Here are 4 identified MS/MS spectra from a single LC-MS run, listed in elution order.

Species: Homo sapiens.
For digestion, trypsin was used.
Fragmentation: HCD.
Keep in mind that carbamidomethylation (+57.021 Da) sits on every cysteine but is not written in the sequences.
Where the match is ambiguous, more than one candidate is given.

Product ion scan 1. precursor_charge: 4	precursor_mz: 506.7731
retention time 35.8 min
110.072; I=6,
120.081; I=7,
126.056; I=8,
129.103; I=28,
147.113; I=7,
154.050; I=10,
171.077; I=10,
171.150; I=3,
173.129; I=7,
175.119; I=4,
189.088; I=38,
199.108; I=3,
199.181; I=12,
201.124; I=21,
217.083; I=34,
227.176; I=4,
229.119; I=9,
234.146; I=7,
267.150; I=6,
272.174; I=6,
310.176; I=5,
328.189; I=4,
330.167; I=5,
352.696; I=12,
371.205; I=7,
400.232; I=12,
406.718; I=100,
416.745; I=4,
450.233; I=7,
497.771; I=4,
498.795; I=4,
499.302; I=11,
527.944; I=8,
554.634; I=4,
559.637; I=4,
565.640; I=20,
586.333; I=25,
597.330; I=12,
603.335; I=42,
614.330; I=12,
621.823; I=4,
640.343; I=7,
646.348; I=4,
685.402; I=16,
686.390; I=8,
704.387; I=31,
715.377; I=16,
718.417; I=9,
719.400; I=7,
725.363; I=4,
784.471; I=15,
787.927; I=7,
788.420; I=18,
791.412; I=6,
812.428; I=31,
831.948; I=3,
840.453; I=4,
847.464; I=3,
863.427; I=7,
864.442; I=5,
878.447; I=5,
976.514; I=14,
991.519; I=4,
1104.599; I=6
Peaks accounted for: 110.072 = imm H, 120.081 = imm F, 129.103 = y1-H2O, 147.113 = y1, 189.088 = a2, 217.083 = b2, 234.146 = y2, 330.167 = b3, 352.696 = y6++, 371.205 = y3, 416.745 = y7++, 527.944 = y13+++, 565.640 = y14+++, 603.335 = y15+++, 646.348 = y16+++, 704.387 = y6, 791.412 = y13++, 976.514 = b8
Proposed peptide: SELIERFTSEKPVHHSK
Posterior probability: 0.99
Also possible: -
Mods: none
Formula: C89H142N26O28
Error: +7.2 ppm
Intensity explained: 37%
Residues the ladder does not order: E5-T8, S9-E10, P12-H14

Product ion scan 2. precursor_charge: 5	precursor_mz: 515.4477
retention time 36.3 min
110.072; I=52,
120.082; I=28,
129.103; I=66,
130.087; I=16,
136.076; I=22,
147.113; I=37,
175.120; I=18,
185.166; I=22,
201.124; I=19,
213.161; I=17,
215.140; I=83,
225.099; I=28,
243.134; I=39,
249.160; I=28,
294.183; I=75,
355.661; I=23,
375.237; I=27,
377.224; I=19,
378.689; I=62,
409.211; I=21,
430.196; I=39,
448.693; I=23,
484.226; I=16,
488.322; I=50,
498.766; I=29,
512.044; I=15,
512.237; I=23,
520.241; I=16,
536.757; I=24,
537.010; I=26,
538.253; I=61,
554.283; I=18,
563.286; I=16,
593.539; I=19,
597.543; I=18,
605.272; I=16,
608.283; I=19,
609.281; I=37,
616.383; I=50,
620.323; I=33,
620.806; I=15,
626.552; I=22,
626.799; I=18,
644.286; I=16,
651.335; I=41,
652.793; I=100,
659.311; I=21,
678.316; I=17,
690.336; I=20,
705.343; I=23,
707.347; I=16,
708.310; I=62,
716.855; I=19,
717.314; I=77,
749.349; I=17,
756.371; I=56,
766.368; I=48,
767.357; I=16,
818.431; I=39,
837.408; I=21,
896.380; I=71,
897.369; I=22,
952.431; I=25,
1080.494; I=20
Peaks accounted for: 110.072 = imm H, 120.082 = imm F, 129.103 = y1-H2O, 130.087 = y1-NH3, 147.113 = y1, 294.183 = y2, 409.211 = y3, 512.044 = prec-NH3^5, 520.241 = y4-H2O, 538.253 = y4, 609.281 = y10++, 644.286 = y11-NH3++, 651.335 = y5, 652.793 = y11++, 708.310 = y12-H2O++, 717.314 = y12++, 749.349 = y6-NH3, 766.368 = y6, 837.408 = y7, 952.431 = y8, 1080.494 = y9
Proposed peptide: (ac)-AVEEKIEWLESHQDADIEDFK
Posterior probability: 0.99
Also possible: -
Mods: acetylation on the N-terminus
Formula: C114H169N27O41
Error: +2.0 ppm
Intensity explained: 41%
Residues the ladder does not order: A1-L9

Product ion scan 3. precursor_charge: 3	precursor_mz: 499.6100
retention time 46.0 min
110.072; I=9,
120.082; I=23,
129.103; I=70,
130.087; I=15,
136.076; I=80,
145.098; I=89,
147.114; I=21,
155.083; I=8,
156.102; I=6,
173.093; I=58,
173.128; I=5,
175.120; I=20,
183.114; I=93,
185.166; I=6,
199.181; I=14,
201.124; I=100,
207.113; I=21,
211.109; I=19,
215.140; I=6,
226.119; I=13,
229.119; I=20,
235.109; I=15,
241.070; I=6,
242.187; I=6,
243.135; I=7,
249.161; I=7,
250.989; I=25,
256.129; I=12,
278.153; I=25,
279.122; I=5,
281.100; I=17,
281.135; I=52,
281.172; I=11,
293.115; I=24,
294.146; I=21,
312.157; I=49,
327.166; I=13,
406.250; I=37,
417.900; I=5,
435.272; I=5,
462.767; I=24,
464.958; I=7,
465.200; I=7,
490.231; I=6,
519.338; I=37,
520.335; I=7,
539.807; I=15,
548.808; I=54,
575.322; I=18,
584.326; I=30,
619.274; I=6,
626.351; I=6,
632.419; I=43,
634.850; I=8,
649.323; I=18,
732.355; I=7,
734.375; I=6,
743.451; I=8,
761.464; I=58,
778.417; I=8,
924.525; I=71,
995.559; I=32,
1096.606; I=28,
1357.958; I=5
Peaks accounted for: 129.103 = y1-H2O, 130.087 = y1-NH3, 136.076 = imm Y, 145.098 = int(TA-CO), 147.114 = y1, 155.083 = int(TA-H2O), 173.093 = int(TA), 201.124 = a2, 207.113 = int(AY-CO), 211.109 = b2-H2O, 215.140 = int(EI-CO), 229.119 = b2, 235.109 = int(AY), 242.187 = int(IK), 243.135 = int(EI), 278.153 = y2, 293.115 = int(YE), 312.157 = b3-H2O, 406.250 = y3, 462.767 = y7++, 465.200 = int(TAYE), 519.338 = y4, 539.807 = y9-H2O++, 548.808 = y9++, 575.322 = y10-H2O++, 584.326 = y10++, 632.419 = y5, 634.850 = y11++, 743.451 = y6-H2O, 761.464 = y6, 924.525 = y7, 995.559 = y8, 1096.606 = y9
Proposed peptide: EVTATAYEIIKMK
Posterior probability: 0.99
Also possible: -
Mods: none
Formula: C67H113N15O21S
Error: +8.4 ppm
Intensity explained: 71%
Residues the ladder does not order: E1-V2

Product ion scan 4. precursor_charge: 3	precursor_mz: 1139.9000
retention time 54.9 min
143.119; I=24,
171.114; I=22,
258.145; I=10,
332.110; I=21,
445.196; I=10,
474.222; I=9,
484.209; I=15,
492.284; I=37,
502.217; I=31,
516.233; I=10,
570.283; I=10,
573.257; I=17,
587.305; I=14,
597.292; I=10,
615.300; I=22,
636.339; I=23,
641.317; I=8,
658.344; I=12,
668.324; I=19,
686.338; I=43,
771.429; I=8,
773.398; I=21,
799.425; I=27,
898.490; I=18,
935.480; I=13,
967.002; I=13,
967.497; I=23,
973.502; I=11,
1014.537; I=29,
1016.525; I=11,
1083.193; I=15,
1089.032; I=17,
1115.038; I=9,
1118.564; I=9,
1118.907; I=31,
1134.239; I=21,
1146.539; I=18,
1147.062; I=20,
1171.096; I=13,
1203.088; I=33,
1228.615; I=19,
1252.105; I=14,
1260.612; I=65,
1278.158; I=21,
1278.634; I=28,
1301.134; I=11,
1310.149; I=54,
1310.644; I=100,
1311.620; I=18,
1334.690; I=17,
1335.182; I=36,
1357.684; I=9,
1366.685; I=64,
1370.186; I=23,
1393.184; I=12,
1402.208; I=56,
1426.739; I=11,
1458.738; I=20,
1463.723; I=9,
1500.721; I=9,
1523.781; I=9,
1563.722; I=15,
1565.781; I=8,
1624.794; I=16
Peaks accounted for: 143.119 = a2, 171.114 = b2, 258.145 = b3, 332.110 = int(SDE), 445.196 = int(LSDE), 474.222 = a5, 484.209 = b5-H2O, 492.284 = y4, 502.217 = b5, 587.305 = a6, 597.292 = b6-H2O, 615.300 = b6, 636.339 = y6, 658.344 = a7, 668.324 = b7-H2O, 686.338 = b7, 771.429 = a8, 773.398 = y7, 799.425 = b8, 898.490 = b9, 967.002 = y17++, 967.497 = y17++ isotope, 1014.537 = y9, 1083.193 = y29+++, 1089.032 = y19++, 1118.564 = prec-CH4SO+++, 1118.907 = prec-CH4SO+++ isotope, 1134.239 = prec-NH3+++, 1146.539 = y20++, 1171.096 = y21-CH4SO++, 1203.088 = y21++, 1228.615 = y22-CH4SO++, 1252.105 = y22-NH3++, 1260.612 = y22++, 1301.134 = y23-H2O++, 1310.149 = y23++, 1310.644 = y23++ isotope, 1334.690 = y24-CH4SO++, 1335.182 = y24-CH4SO++ isotope, 1357.684 = y24-H2O++, 1366.685 = y24++, 1393.184 = y25-H2O++, 1402.208 = y25++, 1426.739 = y26-CH4SO++, 1458.738 = y26++, 1463.723 = b27++, 1563.722 = y14
Proposed peptide: GLSDELALVDLDEDKLKGETM(ox)DLQHGSPFTK
Posterior probability: 0.99
Also possible: -
Mods: oxidation on M21
Formula: C147H237N37O54S
Error: +3.6 ppm
Intensity explained: 83%
Residues the ladder does not order: G1-L2, D4-E5, E13-D14, K15-K17, G18-D22, L23-Q24, G26-S27, P28-K31